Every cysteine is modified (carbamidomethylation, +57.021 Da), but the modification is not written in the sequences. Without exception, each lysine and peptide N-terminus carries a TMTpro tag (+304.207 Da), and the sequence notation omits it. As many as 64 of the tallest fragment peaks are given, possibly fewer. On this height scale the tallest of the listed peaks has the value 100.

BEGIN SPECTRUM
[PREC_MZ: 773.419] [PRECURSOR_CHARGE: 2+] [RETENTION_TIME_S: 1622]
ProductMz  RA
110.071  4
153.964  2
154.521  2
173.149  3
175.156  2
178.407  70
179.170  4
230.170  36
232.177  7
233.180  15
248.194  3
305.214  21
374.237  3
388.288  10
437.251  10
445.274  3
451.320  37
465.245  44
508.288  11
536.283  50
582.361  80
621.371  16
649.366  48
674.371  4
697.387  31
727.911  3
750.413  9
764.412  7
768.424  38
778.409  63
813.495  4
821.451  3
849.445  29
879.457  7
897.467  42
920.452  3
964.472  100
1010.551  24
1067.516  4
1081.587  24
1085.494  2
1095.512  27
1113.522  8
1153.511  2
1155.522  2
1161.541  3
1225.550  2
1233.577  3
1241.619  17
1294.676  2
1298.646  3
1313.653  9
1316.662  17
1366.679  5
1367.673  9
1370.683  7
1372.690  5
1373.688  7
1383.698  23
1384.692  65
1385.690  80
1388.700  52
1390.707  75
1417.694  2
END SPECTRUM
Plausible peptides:
1. CAIEADMK, secure
Modifications: only the fixed ones
Chemical formula: C53[13C]14H114N12[15N]4O20S2
Theoretical neutral mass: 1544.8188 Da
Intensity explained: 56%
Cleavages seen: 7 of 7
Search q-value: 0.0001
Precursor neutral mass: 1544.823 Da
Ions assigned: b6 (964.472) | y2 (582.361) | b4 (778.409) | b2 (536.283) | b3 (649.366) | b1 (465.245) | y5 (897.467) | y4 (768.424) | y1 (451.320) | y3 (697.387) | b5 (849.445) | b7 (1095.512) | y7 (1081.587) | y6 (1010.551) | tag ion (305.214) | a3 (621.371) | a2 (508.288) | a1 (437.251) | y4-H2O (750.413) | y5-H2O (879.457) | precursor-H2O++ (764.412) | a7 (1067.516) | a5 (821.451)

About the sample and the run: Biological source: Homo sapiens. Peptides were produced with trypsin as the protease. Data were collected with HCD fragmentation on Orbitrap Fusion Lumos.